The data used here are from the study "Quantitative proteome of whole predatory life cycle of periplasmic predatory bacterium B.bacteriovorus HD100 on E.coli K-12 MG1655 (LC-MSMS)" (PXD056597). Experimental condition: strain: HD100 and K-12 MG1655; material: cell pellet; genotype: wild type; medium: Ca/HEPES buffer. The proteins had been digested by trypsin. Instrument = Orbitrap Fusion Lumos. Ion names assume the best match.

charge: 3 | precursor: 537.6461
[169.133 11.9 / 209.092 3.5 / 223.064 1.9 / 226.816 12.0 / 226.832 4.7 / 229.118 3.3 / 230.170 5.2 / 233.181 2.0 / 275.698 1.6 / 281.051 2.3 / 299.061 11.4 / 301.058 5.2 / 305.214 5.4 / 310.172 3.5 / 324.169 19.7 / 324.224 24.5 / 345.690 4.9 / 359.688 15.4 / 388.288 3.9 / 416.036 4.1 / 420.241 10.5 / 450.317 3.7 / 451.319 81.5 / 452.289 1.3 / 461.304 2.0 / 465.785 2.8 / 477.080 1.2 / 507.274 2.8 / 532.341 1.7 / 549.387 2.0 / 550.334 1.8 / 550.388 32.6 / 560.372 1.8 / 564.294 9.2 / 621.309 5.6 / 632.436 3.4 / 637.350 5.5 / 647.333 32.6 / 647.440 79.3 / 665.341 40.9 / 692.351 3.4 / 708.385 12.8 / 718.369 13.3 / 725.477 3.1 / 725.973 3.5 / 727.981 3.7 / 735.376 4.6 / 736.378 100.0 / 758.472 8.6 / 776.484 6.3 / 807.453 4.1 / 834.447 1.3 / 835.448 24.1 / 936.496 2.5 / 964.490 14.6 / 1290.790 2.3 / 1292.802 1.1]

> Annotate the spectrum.
736.378 b5 | 451.319 y1 | 647.440 y3 | 665.341 b4 | 550.388 y2 | 647.333 b4-H2O | 324.224 y3++ | 835.448 b6 | 964.490 b7 | 718.369 b5-H2O | 708.385 a5 | 420.241 b1 | 564.294 b3 | 758.472 y4-H2O | 776.484 y4 | 637.350 a4 | 305.214 cleaved tag | 807.453 a6 | 229.118 internal VE | 507.274 b2 | 936.496 a7 | 275.698 y2++

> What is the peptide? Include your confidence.
[TMTpro]-DSGTAVEPVK[TMTpro]
Probability correct: 0.99

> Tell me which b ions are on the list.
b1, b2, b3, b4, b5, b6 and b7.

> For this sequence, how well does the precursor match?
Calculated m/z 537.6464 implies an error of -0.5 ppm.

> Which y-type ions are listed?
y1, y2, y3 and y4.

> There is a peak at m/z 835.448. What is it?
Ion: b6. m/z: 835.448. Corresponds to the first 6 residues (DSGTAV), charge 1+.